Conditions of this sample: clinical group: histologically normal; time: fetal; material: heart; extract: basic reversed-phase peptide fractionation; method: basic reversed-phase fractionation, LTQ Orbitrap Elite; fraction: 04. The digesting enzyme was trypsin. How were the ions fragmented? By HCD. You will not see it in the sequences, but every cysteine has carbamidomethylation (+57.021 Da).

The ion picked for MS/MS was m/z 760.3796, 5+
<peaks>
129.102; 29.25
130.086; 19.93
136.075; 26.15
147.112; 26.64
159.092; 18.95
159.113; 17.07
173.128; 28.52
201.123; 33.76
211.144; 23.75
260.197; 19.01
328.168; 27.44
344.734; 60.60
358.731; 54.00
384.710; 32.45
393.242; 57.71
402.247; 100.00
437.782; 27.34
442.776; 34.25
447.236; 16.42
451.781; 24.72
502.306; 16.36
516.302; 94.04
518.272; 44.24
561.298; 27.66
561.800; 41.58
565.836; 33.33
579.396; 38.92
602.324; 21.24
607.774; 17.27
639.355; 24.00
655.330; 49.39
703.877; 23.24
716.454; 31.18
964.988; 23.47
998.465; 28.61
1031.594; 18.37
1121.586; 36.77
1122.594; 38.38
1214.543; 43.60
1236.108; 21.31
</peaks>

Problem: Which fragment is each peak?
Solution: [(147.112, "y1 +K"), (447.236, "y3 +NW"), (518.272, "y4 +A"), (655.330, "y5 +H"), (328.168, "y5++"), (384.710, "y6++ +I"), (998.465, "y8 +DD"), (1214.543, "y10 +SE"), (607.774, "y10++"), (579.396, "b5"), (716.454, "b6 +H"), (358.731, "b6++"), (402.247, "b7++ +S"), (451.781, "b8++ +V"), (1031.594, "b9 +E"), (516.302, "b9++"), (565.836, "b10++ +V"), (639.355, "b11++ +M(+15.99)"), (703.877, "b12++ +E"), (1236.108, "b21++"), (129.102, "y1-H2O"), (130.086, "y1-NH3"), (393.242, "b7-H2O++"), (442.776, "b8-H2O++"), (173.128, "internal IS-CO"), (201.123, "internal IS"), (211.144, "internal PL"), (159.092, "imm W")]

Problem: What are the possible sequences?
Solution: LVRPLHSVEVM(+15.99)ETETARFETEISEDDIHANWK, 90%